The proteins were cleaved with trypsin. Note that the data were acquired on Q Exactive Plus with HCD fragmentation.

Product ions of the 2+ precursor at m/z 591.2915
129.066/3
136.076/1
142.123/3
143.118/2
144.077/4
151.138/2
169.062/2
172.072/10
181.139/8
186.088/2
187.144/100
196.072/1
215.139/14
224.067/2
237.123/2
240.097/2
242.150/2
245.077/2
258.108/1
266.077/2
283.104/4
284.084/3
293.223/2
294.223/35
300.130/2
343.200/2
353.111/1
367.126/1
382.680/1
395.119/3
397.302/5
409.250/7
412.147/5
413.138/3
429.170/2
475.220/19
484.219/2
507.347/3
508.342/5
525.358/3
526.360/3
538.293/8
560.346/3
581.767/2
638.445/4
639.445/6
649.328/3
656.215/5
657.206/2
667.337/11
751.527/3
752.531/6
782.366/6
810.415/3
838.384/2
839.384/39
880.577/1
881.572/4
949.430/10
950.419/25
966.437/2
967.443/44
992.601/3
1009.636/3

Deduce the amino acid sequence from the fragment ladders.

Precursor m/z 591.2915, charge 2+, neutral mass 1180.568 Da.

Beginning at water plus a proton (19.018), read the y ions from the C-terminus:
y1 181.139: +162.121 = R(+6.02)
y2 294.223: +113.084 = L/I
y3 409.250: +115.027 = D
y4 538.293: +129.043 = E
y5 667.337: +129.044 = E
y6 782.366: +115.029 = D
y7 839.384: +57.018 = G
y8 967.443: +128.059 = Q
Between the last y ion and the whole peptide (MH+): 214.13 = a gap that could be L/I + T

b ions in order from the N-terminus, measured from a proton (1.007):
b2 215.139: +214.132 = a gap that could be L/I + T
b3 343.200: +128.061 = Q

What the steps support is (214.132 Da)QGDEEDLR(+6); they leave the rest open. Each L may be isoleucine.

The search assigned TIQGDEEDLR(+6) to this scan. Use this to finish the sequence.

214.132 = TI (calculated 214.132)
Calculated mass 1180.567 Da; observed 1180.568 Da.

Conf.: 0.99
What each peak is: y1 at 181.139, internal QG at 186.088, a2 at 187.144, b2 at 215.139, internal IQ at 242.150, internal DE at 245.077, y2 at 294.223, b3 at 343.200, y6-H2O++ at 382.680, y3 at 409.250, y8-H2O++ at 475.220, y4 at 538.293, y5-H2O at 649.328, y5 at 667.337, y6 at 782.366, y7 at 839.384, y8-H2O at 949.430, y8-NH3 at 950.419, y8 at 967.443